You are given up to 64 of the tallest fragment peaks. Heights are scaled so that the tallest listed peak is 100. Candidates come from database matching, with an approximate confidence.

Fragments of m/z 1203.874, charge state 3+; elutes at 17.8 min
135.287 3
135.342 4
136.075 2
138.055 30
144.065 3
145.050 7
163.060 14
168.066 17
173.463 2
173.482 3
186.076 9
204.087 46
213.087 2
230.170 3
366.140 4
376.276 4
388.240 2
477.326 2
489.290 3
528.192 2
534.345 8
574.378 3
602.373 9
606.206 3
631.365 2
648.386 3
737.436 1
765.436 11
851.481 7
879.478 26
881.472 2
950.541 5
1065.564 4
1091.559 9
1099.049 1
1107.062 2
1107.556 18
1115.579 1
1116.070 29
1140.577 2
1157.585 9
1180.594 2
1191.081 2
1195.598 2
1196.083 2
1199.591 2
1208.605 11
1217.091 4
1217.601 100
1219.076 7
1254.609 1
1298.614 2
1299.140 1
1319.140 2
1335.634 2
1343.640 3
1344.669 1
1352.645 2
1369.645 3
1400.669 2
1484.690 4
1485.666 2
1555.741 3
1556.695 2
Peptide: [+229.1629]-GTTLYNPDYDDVN[+1378.4757]GTK[+229.1629] 0.90
Modifications: a TMT 6/10/11-plex tag on the N-terminus, an N-glycan of composition HexNAc2Hex6 on N13 and a TMT 6/10/11-plex tag on K16
Molecular formula: C144[13C]8H239N23[15N]2O74
Bonds covered: 13 of 15
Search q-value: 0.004
Interpreted peaks: 376.28 is y1, 477.33 is y2, 534.35 is y3, 648.39 is y4, 1140.58 is y8, 1352.65 is y10, 388.24 is b2, 489.29 is b3, 602.37 is b4, 765.44 is b5, 879.48 is b6, 1091.56 is b8, 1254.61 is b9, 1369.65 is b10, 1484.69 is b11, 631.37 is y4-NH3, 1335.63 is y10-NH3, 574.38 is a4, 737.44 is a5, 851.48 is a6, 138.06 is HexNAc fragment oxonium, 144.07 is HexNAc fragment oxonium, 168.07 is HexNAc-2H2O oxonium, 186.08 is HexNAc-H2O oxonium, 204.09 is HexNAc oxonium, 366.14 is HexHexNAc oxonium, 528.19 is Hex2HexNAc oxonium, 1116.07 is Y0++, 1217.60 is Y1++, 1319.14 is Y2++, 213.09 is internal PD, 606.21 is internal PDYDD, 136.08 is imm Y, 230.17 is whole tag

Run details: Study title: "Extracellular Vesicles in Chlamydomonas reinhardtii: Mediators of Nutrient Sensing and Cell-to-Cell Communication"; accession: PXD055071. Derived from Chlamydomonas reinhardtii. Sample details: material: extracellular vesicles from culture medium. Digestion was done with trypsin. The measurements used Orbitrap Fusion as the mass spectrometer and HCD for fragmentation.